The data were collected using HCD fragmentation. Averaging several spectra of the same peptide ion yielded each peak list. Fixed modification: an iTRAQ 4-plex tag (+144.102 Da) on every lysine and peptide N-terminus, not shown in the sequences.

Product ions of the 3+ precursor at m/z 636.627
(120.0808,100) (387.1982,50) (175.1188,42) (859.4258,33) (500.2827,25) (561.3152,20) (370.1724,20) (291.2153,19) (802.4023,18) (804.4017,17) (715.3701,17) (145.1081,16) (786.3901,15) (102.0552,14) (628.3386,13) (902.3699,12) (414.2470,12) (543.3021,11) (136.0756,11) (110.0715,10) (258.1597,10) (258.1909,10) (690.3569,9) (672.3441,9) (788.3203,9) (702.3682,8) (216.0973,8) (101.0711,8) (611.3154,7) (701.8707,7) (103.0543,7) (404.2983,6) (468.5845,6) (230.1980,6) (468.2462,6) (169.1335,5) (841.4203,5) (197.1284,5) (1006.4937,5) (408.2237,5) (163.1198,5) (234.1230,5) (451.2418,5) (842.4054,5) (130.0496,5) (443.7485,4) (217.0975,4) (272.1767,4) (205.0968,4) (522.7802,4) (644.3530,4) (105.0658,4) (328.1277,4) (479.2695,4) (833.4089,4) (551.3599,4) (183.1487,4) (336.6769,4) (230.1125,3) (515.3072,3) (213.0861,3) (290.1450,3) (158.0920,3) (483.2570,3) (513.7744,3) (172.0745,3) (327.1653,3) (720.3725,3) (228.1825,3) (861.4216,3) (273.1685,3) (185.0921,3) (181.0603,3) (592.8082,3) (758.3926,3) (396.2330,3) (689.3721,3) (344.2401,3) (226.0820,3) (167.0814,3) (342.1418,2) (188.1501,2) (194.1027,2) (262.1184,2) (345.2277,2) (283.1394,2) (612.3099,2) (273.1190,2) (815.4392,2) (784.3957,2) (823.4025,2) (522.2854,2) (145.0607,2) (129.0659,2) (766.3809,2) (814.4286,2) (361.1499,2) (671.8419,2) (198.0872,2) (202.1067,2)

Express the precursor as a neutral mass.
Take the m/z, subtract 1.00728, multiply what remains by 3, and you get 1906.859 Da.

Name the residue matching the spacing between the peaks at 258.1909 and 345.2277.
That is a gap of 87.0368, so it matches serine (S) (residue mass 87.0320).

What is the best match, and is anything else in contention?
ISS(+79.97)FENFGSSQLPDR 0.90; alternatively IS(+79.97)SFENFGSSQLPDR 0.05
These differ only in where the modification sits.

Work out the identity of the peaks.
immonium Q (101.0711), immonium E (102.0552), immonium F (120.0808), internal GS (145.0607), intact tag (145.1081), y1-17 (158.0920), y1 (175.1188), internal PD-28 (185.0921), y3^2 (194.1027), internal SQ-18 (198.0872), internal FG (205.0968), internal PD (213.0861), internal SQ (216.0973), a1 (230.1980), internal NF-28 (234.1230), b1 (258.1909), internal NF (262.1184), y2-17 (273.1190), y2 (290.1450), b2 (345.2277), y3-17 (370.1724), y3 (387.1982), b3-98 (414.2470), y4-17 (483.2570), y4 (500.2827), b4-98 (561.3152), y5-17 (611.3154), y5-17 M+1 (612.3099), y5 (628.3386), b5-98 (690.3569), y6 (715.3701), y7-18 (784.3957), y7 (802.4023), b6-98 (804.4017), y8-18 (841.4203), y8-17 (842.4054), y8 (859.4258), b6 (902.3699), y9 (1006.4937)